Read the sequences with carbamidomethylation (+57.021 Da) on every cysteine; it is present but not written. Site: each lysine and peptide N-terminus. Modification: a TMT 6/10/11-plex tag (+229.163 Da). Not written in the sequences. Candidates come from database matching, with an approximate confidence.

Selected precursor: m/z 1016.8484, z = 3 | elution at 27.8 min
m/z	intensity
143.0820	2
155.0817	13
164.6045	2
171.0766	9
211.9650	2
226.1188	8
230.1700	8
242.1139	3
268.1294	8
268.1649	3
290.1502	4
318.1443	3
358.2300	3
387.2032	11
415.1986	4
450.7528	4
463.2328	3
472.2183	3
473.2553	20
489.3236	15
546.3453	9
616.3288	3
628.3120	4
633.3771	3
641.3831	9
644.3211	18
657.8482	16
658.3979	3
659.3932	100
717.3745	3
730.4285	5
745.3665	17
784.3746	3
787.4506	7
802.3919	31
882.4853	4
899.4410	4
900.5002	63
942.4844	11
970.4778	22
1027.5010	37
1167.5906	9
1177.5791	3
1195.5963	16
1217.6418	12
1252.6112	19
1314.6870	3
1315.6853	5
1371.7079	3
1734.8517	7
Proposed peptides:
* GADGNTGPAGPAGPLGSAGPP[Oxidation]GFP[Oxidation]GAP[Oxidation]GP[Oxidation]K	70%
* another sequence or form	30%
Fragment annotation:
m/z 489.3236: y2+
m/z 546.3453: y3+
m/z 659.3932: y4+
m/z 730.4285: y5+
m/z 787.4506: y6+
m/z 900.5002: y7+
m/z 450.7528: y7++
m/z 1217.6418: y10+
m/z 1314.6870: y11+
m/z 657.8482: y11++
m/z 1371.7079: y12+
m/z 358.2300: b2+
m/z 473.2553: b3+
m/z 644.3211: b5+
m/z 745.3665: b6+
m/z 802.3919: b7+
m/z 899.4410: b8+
m/z 970.4778: b9+
m/z 1027.5010: b10+
m/z 1195.5963: b12+
m/z 1252.6112: b13+
m/z 1734.8517: b19+
m/z 641.3831: y4-H2O+
m/z 784.3746: b7-H2O+
m/z 1177.5791: b12-H2O+
m/z 616.3288: a5+
m/z 717.3745: a6+
m/z 942.4844: a9+
m/z 1167.5906: a12+
m/z 143.0820: P[Oxidation]G-CO internal
m/z 155.0817: GP internal
m/z 171.0766: P[Oxidation]G internal
m/z 226.1188: GPA internal
m/z 242.1139: P[Oxidation]GA internal
m/z 268.1294: GPP[Oxidation] internal
m/z 268.1649: GPL internal
m/z 318.1443: P[Oxidation]GF internal
m/z 415.1986: PP[Oxidation]GF internal
m/z 230.1700: intact tag
m/z 1315.6853: y11+ 13C

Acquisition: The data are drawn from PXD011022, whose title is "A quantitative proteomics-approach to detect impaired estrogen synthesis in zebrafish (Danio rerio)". Sample species: Danio rerio. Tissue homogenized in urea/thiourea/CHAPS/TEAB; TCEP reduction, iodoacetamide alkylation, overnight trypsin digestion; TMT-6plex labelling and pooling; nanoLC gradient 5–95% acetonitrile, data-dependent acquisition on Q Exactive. The sample: material: testis; time: 21 days exposure. Cleaved with trypsin. Which instrument? Q Exactive.